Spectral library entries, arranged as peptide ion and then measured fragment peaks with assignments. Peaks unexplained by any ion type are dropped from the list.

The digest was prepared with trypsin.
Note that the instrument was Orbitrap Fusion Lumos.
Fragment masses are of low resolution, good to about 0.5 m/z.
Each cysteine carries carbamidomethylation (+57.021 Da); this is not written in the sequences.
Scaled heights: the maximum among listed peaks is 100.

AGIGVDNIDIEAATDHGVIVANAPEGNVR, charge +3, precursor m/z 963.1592
(299.14 14) b4
(370.31 15) y3-18 or a5
(445.30 11) y4
(610.35 10) b7-17
(671.39 32) y6
(716.70 14) y21^3+ or y14^2+
(742.43 16) y7
(856.50 29) y8
(896.10 26) y18^2+
(927.55 55) y9
(951.75 13) y19-18^2+
(960.74 31) y19^2+
(1007.78 8) b21-18^2+
(1009.59 13) y10-17
(1017.35 38) y20^2+
(1026.58 49) y10
(1065.91 12) y21-18^2+ or y21-17^2+
(1074.77 99) y21^2+
(1122.64 19) y11-17 or y22-17^2+
(1131.33 40) y22^2+
(1139.70 62) y11
(1188.40 37) y23^2+
(1236.87 30) y24-18^2+
(1238.73 12) y12
(1245.92 100) y24^2+
(1295.76 87) y13
(1314.89 13) y26-18^2+
(1323.94 52) y26^2+
(1432.82 37) y14
(1547.88 20) y15
(1648.91 23) y16
(1719.94 19) y17
(1791.04 12) y18
(1920.00 13) y19
Assignment confidence: 99%